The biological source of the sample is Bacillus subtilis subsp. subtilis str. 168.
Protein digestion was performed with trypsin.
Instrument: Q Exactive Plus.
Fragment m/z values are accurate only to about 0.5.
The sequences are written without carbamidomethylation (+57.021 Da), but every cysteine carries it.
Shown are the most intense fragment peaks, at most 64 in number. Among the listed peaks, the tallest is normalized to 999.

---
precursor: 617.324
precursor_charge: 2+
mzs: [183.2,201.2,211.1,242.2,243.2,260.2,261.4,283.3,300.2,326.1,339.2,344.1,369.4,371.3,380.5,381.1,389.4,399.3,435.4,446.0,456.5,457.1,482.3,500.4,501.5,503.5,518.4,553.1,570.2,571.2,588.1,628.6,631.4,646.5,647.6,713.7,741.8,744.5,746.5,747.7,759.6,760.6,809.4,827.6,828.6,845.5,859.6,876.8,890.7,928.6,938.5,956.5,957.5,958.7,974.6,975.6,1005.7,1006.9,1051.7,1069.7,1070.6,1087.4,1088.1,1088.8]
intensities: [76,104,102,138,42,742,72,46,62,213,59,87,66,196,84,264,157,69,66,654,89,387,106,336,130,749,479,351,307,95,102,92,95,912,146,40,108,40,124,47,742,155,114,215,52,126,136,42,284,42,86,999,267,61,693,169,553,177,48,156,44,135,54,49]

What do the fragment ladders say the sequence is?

Precursor neutral mass is 1232.633 Da (m/z 617.324, charge state 2+).

y series read C-terminus first; origin at water plus a proton (19.018):
y2 260.2: +241.2 = a gap that may be K/Q + L/I (this step gives no order)
y3 389.4: +129.2 = E
y4 518.4: +129.0 = E
y5 646.5: +128.1 = K/Q
y6 759.6: +113.1 = L/I
y7 890.7: +131.1 = M
y8 1005.7: +115.0 = D
What remains between the final y ion and the whole peptide (MH+)? 227.9 = a gap that may be D + L/I, or E + V, or M + P, or N + N (this step gives no order)

We read the b series from the N-terminus, starting from a proton (1.007):
b? 845.5: +844.5 = a stretch of undetermined residues
b? 974.6: +129.1 = E
Interval from the last b ion to the full peptide (MH+ less H2O): 241.0 = a gap that may be K/Q + L/I (this step gives no order)

Together the steps give [gap 227.9]DML(K/Q)EE[gap 241.2], with each open stretch written as its mass. L is written for L/I.

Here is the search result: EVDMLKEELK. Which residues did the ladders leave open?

The gap of 227.9 is EV, calculated 228.111.
The gap of 241.2 is LK, calculated 241.179.
Peptide mass: 1232.632 Da (calculated).

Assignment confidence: firm
Peak annotations:
y2	260.2
y3	389.4
y4	518.4
y5	646.5
y6	759.6
y6 2+	380.5
y7	890.7
y7 2+	446.0
y8	1005.7
y8 2+	503.5
y9 2+	553.1
b7	845.5
b8	974.6
y4-H2O	500.4
b7-H2O	827.6
b8-H2O	956.5
b9-H2O	1069.7
a2	201.2
y3-H2O or y6-H2O 2+	371.3
y4-H2O isotope	501.5
y5 isotope	647.6
y6 isotope	760.6
b8 isotope	975.6
y8 isotope	1006.9